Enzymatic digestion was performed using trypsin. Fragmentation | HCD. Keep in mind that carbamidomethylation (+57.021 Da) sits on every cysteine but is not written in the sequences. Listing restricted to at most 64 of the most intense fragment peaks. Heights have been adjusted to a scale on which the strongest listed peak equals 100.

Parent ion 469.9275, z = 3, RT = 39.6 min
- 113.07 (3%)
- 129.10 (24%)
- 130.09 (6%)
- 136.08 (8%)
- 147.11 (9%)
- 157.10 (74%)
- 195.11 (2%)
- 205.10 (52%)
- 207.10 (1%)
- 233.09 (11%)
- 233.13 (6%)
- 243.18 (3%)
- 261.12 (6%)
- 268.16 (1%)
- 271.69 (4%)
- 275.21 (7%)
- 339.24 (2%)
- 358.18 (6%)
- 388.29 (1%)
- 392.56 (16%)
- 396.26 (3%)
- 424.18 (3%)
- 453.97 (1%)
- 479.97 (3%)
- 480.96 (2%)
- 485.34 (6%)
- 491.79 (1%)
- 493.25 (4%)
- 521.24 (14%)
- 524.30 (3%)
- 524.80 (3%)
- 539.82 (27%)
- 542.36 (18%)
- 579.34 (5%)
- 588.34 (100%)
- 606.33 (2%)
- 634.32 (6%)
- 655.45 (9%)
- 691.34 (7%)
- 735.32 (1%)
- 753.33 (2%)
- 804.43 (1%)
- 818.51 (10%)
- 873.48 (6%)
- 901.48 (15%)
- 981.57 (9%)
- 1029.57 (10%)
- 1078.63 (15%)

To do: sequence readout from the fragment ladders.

Precursor: m/z 469.9275; charge: 3+; neutral mass: 1406.761 Da.

Reading the y ions from the C-terminus, with water plus a proton (19.018) as the start:
y1 147.11: +128.09 = K
y2 275.21: +128.10 = K
y3 388.29: +113.08 = L/I
y4 485.34: +97.05 = P
y5 542.36: +57.02 = G
y6 655.45: +113.09 = L/I
y7 818.51: +163.06 = Y
y8 981.57: +163.06 = Y
y9 1078.63: +97.06 = P
Remaining mass between the last y ion and MH+: 329.14 = a gap that this step does not resolve

b-ion series, N-terminus onward, starting at 1.007 (a proton):
b2 233.09: +232.08 = maybe M + T; order not shown
b 753.33: +520.24 = a gap that this step does not resolve

The complement of y 1078.63 lies 97.06 from b 233.09: P

Result: [gap 232.08]PPYYLGPLKK, incomplete where a mass is shown. Any L could be I.

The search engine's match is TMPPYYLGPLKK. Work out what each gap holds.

The gap of 232.08 is TM, calculated 232.088.
Total: 1406.763 Da calculated, 1406.761 Da from the precursor.

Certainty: 0.99
Ions assigned:
588.34 → y10 2+
205.10 → a2
539.82 → y9 2+
129.10 → y1-H2O
542.36 → y5
392.56 → y10 3+
1078.63 → y9
521.24 → int(PPYY)
233.09 → b2
818.51 → y7
147.11 → y1
981.57 → y8
655.45 → y6
136.08 → Imm-Y
691.34 → int(PPYYLG)
275.21 → y2
261.12 → int(PY)
233.13 → int(PY-CO)
634.32 → int(PPYYL)
485.34 → y4
130.09 → y1-NH3
358.18 → int(PPY)
271.69 → y5 2+
424.18 → int(PYY)
243.18 → y4 2+
396.26 → int(GPLK)
195.11 → int(PP)
753.33 → b6
339.24 → int(PLK)
388.29 → y3
268.16 → int(LGP)
735.32 → b6-H2O